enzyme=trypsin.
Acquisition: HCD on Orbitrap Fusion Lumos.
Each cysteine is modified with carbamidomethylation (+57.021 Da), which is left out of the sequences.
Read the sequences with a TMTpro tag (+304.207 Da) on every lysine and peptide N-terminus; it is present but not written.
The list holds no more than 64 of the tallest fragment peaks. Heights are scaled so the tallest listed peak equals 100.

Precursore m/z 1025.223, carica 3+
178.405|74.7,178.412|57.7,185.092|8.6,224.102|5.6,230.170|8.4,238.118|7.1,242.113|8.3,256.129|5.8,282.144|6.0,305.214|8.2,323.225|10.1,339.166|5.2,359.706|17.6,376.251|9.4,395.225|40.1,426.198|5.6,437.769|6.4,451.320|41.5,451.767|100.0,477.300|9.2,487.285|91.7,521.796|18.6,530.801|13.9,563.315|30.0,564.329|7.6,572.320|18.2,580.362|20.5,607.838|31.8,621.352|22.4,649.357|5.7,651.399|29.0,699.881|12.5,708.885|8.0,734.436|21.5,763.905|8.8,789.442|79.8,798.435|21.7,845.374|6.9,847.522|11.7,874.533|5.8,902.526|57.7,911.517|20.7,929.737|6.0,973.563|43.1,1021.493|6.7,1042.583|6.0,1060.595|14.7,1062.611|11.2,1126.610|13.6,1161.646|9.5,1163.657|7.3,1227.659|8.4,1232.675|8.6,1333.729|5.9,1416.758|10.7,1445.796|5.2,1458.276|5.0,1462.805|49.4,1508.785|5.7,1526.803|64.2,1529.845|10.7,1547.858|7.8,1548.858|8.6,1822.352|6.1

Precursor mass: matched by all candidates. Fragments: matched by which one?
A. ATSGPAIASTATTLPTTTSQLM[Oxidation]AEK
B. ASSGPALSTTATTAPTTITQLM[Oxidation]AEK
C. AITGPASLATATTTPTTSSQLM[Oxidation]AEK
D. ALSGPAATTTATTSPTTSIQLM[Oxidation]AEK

Candidate A. Count of matched b and y ions: 21 for A, 6 for B, 8 for C and 7 for D.

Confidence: near certain
Peaks accounted for: 224.102 is internal SGP-H2O; 242.113 is internal SGP; 305.214 is cleaved tag; 376.251 is b1; 451.320 is y1; 477.300 is b2; 564.329 is b3; 580.362 is y2; 621.352 is b4; 651.399 is y3; 734.436 is y4-CH4SO; 763.905 is y11²⁺; 789.442 is b6; 798.435 is y4; 847.522 is y5-CH4SO; 874.533 is a7; 902.526 is b7; 911.517 is y5; 973.563 is b8; 1042.583 is b9-H2O; 1060.595 is b9; 1062.611 is y7-CH4SO; 1126.610 is y7; 1161.646 is b10; 1163.657 is y8-CH4SO; 1227.659 is y8; 1232.675 is b11; 1333.729 is b12; 1416.758 is b13-H2O; 1462.805 is y11-CH4SO; 1508.785 is y11-H2O; 1526.803 is y11; 1529.845 is b14-H2O; 1547.858 is b14; 1548.858 is b14 13C